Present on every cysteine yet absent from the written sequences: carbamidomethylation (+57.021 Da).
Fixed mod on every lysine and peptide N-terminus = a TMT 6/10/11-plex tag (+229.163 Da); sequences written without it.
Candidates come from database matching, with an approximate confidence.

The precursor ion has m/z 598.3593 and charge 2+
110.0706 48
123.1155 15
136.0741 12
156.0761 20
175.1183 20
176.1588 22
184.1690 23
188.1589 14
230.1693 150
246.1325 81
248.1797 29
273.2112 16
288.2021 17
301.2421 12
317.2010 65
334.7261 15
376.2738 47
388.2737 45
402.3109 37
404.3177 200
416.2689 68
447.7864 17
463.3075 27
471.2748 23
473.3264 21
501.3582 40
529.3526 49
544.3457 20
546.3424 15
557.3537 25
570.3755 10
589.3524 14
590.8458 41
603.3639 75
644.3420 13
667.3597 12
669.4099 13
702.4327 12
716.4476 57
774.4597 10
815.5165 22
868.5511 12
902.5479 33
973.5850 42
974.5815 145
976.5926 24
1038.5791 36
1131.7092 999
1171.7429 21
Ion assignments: cleaved tag = 230.1693; y4-CH4SO = 603.3639; b2 = 416.2689; b1 = 317.2010; y5-CH4SO = 716.4476; b3 = 529.3526; y1 = 376.2738; a2 = 388.2737; a3 = 501.3582; y2 = 463.3075; y6-CH4SO = 815.5165; y3-CH4SO = 546.3424; precursor-H2O 2+ = 589.3524; b5-CH4SO = 669.4099; y4 = 667.3597
Sequence: SVIGM[Oxidation]SK
Assignment confidence: good, 90%
Modified residues: oxidation on M5
Monoisotopic mass: 1194.7048 Da
Mass error: -0.6 ppm
Explained intensity: 25%
Bond coverage: 5 of 6
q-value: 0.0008
Protein: Sorting nexin-2 (NEMVEDRAFT_v1g134716, A7SW17)
Species: Nematostella vectensis
Precursor neutral mass: 1194.704 Da
Order taken from the database: G4-M5

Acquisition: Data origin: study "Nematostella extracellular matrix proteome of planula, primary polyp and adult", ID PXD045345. Sample from Nematostella vectensis. Sample details: material: decellularized mesoglea (extracellular matrix). Protease: trypsin. The experiment used Q Exactive as its mass spectrometer.